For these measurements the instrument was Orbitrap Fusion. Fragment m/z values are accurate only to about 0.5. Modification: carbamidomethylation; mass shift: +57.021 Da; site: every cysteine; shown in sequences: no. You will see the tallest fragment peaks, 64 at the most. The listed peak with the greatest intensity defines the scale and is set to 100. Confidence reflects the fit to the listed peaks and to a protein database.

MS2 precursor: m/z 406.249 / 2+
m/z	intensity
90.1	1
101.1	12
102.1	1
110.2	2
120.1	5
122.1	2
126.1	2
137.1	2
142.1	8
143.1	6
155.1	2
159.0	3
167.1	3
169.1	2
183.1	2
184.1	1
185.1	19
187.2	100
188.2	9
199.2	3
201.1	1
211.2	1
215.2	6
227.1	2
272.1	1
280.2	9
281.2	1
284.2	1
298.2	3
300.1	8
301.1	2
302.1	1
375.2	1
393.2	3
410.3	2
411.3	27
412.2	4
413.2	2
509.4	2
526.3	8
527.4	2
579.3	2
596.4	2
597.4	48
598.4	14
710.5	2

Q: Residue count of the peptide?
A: Residue count: 7.

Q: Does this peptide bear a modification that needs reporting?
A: Yes, a heavy SILAC label on R7.

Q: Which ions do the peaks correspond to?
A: y1 +R(+10.01) (185.1); y2 +I (298.2); y3 +I (411.3); y4 +D (526.3); y5 +A (597.4); y6 +I (710.5); b2 +TI (215.2); y1-H2O (167.1); y2-H2O (280.2); y3-H2O (393.2); a2 (187.2); y3 isotope (412.2); y4 isotope (527.4); y5 isotope (598.4)

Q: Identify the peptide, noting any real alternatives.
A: TIADIIR(+10.01) (confident)

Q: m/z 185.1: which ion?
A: The annotation at m/z 185.1 is y1, which stands for the last residue (R), charge 1+.

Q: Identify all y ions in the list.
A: y1, y2, y3, y4, y5 and y6.